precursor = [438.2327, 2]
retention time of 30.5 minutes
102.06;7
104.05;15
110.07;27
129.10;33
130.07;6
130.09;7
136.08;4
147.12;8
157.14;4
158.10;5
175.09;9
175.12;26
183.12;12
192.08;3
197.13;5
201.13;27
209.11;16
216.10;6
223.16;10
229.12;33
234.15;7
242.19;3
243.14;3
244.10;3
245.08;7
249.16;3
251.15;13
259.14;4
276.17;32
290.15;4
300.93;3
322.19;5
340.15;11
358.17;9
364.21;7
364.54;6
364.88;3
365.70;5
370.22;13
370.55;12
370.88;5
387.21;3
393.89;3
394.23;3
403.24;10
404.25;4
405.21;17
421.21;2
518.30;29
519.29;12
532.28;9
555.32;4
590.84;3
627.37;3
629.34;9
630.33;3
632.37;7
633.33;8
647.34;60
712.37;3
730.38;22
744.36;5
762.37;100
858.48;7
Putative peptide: IDELETR [0.99]
PTMs: none | Elemental formula: C36H62N10O15 | Calculated monoisotopic mass: 874.4396 Da | Mass error: +12.8 ppm | Matched intensity: 50% | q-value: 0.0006 | Species: Carnobacterium divergens | Order taken from the database: none
Peaks accounted for: 102.06 (imm(E)) | 158.10 (y1-17) | 175.12 (y1) | 201.13 (a2) | 229.12 (b2) | 243.14 (internal EL) | 245.08 (internal DE) | 259.14 (y2-17) | 276.17 (y2) | 358.17 (b3) | 387.21 (y3-18) | 405.21 (y3) | 518.30 (y4) | 629.34 (y5-18) | 647.34 (y5) | 744.36 (y6-18) | 762.37 (y6)

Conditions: Recorded for this sample: material: bacterial cells; medium: meat simulation medium; time: exponential growth phase. Digested with trypsin. Note that the data were acquired on Q Exactive HF-X with HCD fragmentation.